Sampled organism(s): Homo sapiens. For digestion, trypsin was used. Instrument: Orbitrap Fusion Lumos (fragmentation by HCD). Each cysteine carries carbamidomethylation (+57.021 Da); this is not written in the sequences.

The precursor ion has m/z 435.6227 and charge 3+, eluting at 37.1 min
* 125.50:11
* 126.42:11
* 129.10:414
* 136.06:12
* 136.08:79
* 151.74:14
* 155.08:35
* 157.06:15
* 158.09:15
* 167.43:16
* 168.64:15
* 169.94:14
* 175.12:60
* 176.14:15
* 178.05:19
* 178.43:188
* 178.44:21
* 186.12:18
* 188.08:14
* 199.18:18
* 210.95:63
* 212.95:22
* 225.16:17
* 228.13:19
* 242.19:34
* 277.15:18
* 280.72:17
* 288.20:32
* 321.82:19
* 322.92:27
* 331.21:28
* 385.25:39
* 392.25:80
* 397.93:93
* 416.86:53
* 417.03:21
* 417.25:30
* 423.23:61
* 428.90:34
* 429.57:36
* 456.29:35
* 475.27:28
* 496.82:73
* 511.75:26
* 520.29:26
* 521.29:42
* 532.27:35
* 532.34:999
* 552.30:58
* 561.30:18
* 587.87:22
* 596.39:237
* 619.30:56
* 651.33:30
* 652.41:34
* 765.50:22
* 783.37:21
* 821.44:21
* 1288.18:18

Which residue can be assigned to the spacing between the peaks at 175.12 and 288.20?
Peak-to-peak difference 113.08; matches leucine or isoleucine (L/I), residue mass 113.08.

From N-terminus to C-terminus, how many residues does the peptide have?
It has 12 residues.

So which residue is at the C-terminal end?
Arginine, written R.

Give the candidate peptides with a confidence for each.
* LKAARLPVAPLR (confidence 99%)

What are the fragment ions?
158.09 (y1-NH3) | 175.12 (y1) | 225.16 (b2-NH3) | 242.19 (b2) | 288.20 (y2) | 385.25 (y3) | 397.93 (y11³⁺) | 456.29 (y4) | 496.82 (y9²⁺) | 532.34 (y10²⁺) | 587.87 (y11-NH3²⁺) | 596.39 (y11²⁺) | 652.41 (y6) | 765.50 (y7)
Further peaks fit a co-eluting peptide: THLAPYSDELR/3 at m/z 434.55, with 417.25 (y3) | 423.23 (b4) | 520.29 (b5) | 532.27 (y4) | 619.30 (y5)